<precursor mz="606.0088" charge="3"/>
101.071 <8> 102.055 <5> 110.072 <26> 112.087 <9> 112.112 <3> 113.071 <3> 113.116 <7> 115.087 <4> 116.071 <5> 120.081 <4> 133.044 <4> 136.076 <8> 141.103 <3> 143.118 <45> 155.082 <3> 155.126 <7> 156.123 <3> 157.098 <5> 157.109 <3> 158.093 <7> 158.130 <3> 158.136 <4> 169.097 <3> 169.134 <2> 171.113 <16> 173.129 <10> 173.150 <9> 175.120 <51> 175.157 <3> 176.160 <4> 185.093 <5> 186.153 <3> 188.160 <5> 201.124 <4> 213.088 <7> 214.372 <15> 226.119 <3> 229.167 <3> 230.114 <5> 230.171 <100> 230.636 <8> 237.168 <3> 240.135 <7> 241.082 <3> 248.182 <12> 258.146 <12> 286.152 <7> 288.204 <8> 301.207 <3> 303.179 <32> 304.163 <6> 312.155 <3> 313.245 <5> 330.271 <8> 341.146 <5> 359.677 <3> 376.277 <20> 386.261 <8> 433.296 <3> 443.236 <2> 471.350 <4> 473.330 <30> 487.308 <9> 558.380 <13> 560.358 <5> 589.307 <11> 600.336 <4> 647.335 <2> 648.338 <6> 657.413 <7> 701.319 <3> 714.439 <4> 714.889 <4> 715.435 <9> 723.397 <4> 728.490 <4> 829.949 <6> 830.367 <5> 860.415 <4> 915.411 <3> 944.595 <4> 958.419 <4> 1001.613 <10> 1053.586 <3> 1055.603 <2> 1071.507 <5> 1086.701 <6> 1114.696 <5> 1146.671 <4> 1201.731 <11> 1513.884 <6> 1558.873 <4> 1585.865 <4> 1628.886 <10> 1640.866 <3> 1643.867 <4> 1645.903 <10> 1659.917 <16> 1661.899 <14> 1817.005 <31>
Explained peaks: 175.120 -> y1 +R, 304.163 -> y2 +E, 230.636 -> y3++ +R, 589.307 -> y4 +E, 359.677 -> y5++ +E, 723.397 -> y9++, 1558.873 -> y10 +I, 1645.903 -> y11 +S, 171.113 -> b2 +GI, 258.146 -> b3 +S, 728.490 -> b5 +IK(+229.16), 157.109 -> y1-H2O, 158.093 -> y1-NH3, 286.152 -> y2-H2O, 443.236 -> y3-NH3, 701.319 -> y5-NH3, 830.367 -> y6-NH3, 958.419 -> y7-NH3, 1071.507 -> y8-NH3, 714.889 -> y9-NH3++, 1628.886 -> y11-NH3, 240.135 -> b3-H2O, 143.118 -> a2, 600.336 -> prec-NH3+++, 558.380 -> internal SIK(+229.16), 101.071 -> immonium Q, 102.055 -> immonium E, 112.087 -> immonium R-NH3, 230.171 -> whole tag
Assignment: GISIK(+229.16)LQEEERER, probability 99%
Modifications: a TMT 6/10/11-plex tag on K5
Theoretical neutral mass: 1815.0053 Da
Explained intensity: 43%
Bonds covered: 9 of 12
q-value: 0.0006
Protein: Small ribosomal subunit protein eS17 (RPS17, P08708)
Residues: 68-80

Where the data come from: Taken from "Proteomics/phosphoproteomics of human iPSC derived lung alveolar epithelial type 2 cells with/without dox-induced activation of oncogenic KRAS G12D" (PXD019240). This one is from Homo sapiens. Conditions of this sample: strain: iPSC line with NKX2-1 GFP and SFTPC tdTomato reporters; material: iPSC-derived alveolar epithelial type 2 cells; genotype: doxycycline-inducible KRAS G12D in AAVS1; extract: whole proteome; tmt mix: doxycycline vs vehicle. Proteins were digested with trypsin. Instrument: Q Exactive HF-X. Peaks come from MaxQuant's processed lists, in which most multiply charged fragments are given as 1+.